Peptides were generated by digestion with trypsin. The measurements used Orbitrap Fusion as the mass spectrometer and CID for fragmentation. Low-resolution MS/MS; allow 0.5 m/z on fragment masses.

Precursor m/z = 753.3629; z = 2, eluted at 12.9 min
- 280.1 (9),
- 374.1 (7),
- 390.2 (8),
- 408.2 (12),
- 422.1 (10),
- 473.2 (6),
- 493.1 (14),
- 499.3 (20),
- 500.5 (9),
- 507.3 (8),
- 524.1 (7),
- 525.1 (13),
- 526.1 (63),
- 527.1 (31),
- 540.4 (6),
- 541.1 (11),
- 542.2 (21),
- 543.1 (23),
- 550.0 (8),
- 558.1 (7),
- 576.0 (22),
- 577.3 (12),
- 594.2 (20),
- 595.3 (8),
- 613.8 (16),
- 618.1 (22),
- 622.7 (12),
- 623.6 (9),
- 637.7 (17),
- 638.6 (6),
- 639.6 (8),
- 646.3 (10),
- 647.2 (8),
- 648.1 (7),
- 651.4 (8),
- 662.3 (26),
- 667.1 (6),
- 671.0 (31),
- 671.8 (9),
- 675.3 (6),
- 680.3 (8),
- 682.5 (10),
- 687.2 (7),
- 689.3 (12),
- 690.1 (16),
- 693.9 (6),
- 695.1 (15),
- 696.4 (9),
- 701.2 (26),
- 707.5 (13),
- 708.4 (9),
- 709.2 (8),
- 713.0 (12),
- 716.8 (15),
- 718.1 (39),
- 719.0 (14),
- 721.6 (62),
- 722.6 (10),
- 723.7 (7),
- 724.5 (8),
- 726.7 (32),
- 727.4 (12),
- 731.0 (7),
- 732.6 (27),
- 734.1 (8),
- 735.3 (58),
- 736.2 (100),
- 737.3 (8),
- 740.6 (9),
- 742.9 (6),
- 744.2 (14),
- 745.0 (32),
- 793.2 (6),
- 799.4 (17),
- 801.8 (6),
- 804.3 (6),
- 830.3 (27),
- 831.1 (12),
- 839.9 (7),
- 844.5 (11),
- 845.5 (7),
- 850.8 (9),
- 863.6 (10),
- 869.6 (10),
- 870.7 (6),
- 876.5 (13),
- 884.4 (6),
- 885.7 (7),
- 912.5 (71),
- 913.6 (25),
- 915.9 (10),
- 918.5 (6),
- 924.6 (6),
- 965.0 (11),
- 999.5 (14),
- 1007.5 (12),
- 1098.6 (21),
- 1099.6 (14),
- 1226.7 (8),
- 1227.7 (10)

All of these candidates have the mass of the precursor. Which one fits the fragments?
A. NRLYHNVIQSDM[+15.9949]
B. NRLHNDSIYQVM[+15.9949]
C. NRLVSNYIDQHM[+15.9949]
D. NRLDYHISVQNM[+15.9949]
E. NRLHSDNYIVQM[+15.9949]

NRLDYHISVQNM[+15.9949], listed as D. Ion types: b and y; matched: 5 for A, 3 for B, 3 for C, 20 for D and 5 for E.

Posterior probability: 99%
Labelled peaks: 912.5: b7, 671.0: b11++, 662.3: b5, 913.6: b7 iso1, 1098.6: b9, 499.3: b4, 594.2: y5, 799.4: b6, 999.5: b8, 1099.6: b9 iso1, 707.5: y6, 689.3: y6-H2O, 408.2: y3, 1007.5: y8, 844.5: y7, 280.1: y2, 507.3: y4, 390.2: y3-H2O, 595.3: y5 iso1, 1226.7: b10, 845.5: y7 iso1